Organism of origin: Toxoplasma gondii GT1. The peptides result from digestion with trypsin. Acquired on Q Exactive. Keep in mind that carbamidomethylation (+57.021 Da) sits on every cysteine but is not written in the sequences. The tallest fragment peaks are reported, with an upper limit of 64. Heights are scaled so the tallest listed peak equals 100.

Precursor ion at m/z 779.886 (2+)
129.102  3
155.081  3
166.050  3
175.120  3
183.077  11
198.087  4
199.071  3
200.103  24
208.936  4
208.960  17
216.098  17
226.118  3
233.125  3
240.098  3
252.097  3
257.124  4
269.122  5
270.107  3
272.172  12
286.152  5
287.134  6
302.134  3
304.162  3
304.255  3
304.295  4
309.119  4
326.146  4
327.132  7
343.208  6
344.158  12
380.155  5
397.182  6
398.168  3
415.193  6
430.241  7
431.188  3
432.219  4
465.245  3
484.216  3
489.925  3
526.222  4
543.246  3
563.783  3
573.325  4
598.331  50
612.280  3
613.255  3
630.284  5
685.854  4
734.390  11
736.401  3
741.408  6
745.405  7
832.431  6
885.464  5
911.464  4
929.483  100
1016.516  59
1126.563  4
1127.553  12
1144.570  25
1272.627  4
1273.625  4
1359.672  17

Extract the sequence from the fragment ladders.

The neutral mass calculated from the precursor m/z 779.886 and charge 2+ is 1557.757 Da.

y series | from C-terminus | start H2O + H+ (19.018):
y1 175.120: +156.102 = R
y2 272.172: +97.052 = P
y3 343.208: +71.036 = A
y4 430.241: +87.033 = S
y6 598.331: +168.090 = a mass that would fit A + P
y7 745.405: +147.074 = F
y8 832.431: +87.026 = S
y9 929.483: +97.052 = P
y10 1016.516: +87.033 = S
y11 1144.570: +128.054 = Q
y12 1272.627: +128.057 = Q
y13 1359.672: +87.045 = S
Beyond the last y ion, up to the whole peptide (MH+): 199.09 = a mass that would fit A + Q

b series read N-terminus first; origin at a proton (1.007):
b2 200.103: +199.096 = a mass that would fit A + Q
b3 287.134: +87.031 = S
b4 415.193: +128.059 = Q
b5 543.246: +128.053 = Q
b6 630.284: +87.038 = S

What the steps support is [199.096 Da]SQQSPSF[168.090 Da]SAPR; they leave the rest open.

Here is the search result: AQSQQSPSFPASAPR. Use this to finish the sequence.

199.096 Da is AQ, whose residues add up to 199.096.
168.090 Da is PA, whose residues add up to 168.090.
The whole peptide comes to 1557.754 Da, against 1557.757 measured.

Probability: 0.99
Assigned peaks:
175.120 y1
183.077 b2-NH3
198.087 internal-QS-H2O
200.103 b2
216.098 internal-QS
257.124 internal-QQ
269.122 b3-H2O
270.107 b3-NH3
272.172 y2
287.134 b3
326.146 internal-QSQ-H2O
343.208 y3
344.158 internal-QSQ
397.182 b4-H2O
398.168 b4-NH3
415.193 b4
430.241 y4
431.188 internal-SQQS
465.245 y9 2+
526.222 b5-NH3
543.246 b5
563.783 y11-H2O 2+
598.331 y6
612.280 b6-H2O
613.255 b6-NH3
630.284 b6
745.405 y7
832.431 y8
911.464 y9-H2O
929.483 y9
1016.516 y10
1126.563 y11-H2O
1127.553 y11-NH3
1144.570 y11
1272.627 y12
1273.625 y12 M+1
1359.672 y13